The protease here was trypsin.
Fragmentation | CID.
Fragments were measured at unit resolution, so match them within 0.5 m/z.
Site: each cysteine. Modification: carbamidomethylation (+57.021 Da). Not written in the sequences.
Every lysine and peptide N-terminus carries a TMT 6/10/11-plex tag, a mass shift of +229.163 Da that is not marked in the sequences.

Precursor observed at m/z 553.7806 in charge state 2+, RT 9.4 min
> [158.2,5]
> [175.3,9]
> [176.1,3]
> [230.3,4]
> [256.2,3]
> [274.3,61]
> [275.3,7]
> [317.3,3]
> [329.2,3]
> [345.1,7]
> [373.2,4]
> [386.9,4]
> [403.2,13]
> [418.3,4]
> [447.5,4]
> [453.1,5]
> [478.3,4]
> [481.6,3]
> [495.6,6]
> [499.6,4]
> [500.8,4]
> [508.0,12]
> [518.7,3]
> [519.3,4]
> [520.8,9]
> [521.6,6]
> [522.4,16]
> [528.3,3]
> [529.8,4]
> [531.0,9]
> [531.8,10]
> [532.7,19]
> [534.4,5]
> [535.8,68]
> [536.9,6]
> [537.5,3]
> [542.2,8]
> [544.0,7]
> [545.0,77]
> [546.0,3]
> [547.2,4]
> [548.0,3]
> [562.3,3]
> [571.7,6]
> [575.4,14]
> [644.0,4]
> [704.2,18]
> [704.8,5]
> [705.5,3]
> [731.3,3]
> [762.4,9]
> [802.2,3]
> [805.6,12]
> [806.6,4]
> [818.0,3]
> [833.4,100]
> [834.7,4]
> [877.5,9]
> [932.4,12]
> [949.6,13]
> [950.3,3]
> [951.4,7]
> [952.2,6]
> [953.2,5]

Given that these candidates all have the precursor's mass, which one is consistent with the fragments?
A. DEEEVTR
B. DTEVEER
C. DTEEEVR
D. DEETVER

C fits best.

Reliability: highly likely, 90%
Assigned peaks:
mz,ion
158.2,y1-NH3
175.3,y1
256.2,y2-H2O
274.3,y2
317.3,a1
345.1,b1
403.2,y3
418.3,a2
545.0,p-H2O^2+
547.2,a3
575.4,b3
704.2,b4
762.4,y6
833.4,b5
932.4,b6